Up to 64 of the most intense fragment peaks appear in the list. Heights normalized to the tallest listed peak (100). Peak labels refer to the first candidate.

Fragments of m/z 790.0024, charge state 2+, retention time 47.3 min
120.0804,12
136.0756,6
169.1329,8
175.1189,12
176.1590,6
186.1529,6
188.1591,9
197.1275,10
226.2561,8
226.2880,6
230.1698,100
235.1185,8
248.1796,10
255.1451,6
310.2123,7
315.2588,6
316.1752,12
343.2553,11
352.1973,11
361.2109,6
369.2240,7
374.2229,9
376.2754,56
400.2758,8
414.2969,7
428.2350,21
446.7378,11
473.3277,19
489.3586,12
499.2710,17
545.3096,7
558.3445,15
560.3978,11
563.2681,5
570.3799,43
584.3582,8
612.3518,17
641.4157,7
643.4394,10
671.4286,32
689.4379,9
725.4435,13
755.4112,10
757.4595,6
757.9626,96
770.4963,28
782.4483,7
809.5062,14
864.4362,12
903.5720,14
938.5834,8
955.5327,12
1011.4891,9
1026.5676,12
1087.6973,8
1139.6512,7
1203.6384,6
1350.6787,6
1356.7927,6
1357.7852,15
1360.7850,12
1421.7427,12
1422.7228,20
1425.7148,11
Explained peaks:
mz,ion
230.1698,tag ion
376.2754,y1+
570.3799,y3+
671.4286,b5+
770.4963,b6+
473.3277,y2+
558.3445,b4+
809.5062,y6+
343.2553,b1+
938.5834,b8+
310.2123,internal LVP
641.4157,y4+
315.2588,a1+
Ranking: {"(+229.16)-LASGLVPAAPPK(+229.16)": 0.99}
Modified residues: a TMT 6/10/11-plex tag on the N-terminus and a TMT 6/10/11-plex tag on K12
Chemical formula: C68[13C]8H129N15[15N]2O18
Precursor error: -0.5 ppm
Share of listed intensity explained: 37%
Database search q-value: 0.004
Protein: Microtubule-associated protein 4 (MAP4, P27816)
Residues: 743-754
Taxon: Homo sapiens
Measured neutral mass: 1577.990 Da
Cleavage: one end was not made by the enzyme
Order taken from the database: A2-G4, P7-A8

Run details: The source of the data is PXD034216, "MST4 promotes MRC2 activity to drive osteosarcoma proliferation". Sample: Homo sapiens. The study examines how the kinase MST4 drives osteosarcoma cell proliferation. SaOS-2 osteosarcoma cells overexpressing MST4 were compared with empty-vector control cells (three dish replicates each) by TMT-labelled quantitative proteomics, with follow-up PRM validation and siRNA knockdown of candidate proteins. The sample: strain: SaOS-2; material: osteosarcoma cells; tmt mix: MST4 overexpression and empty vector control, three replicates each. For digestion, trypsin was used. Recorded with HCD fragmentation (instrument: Orbitrap Fusion).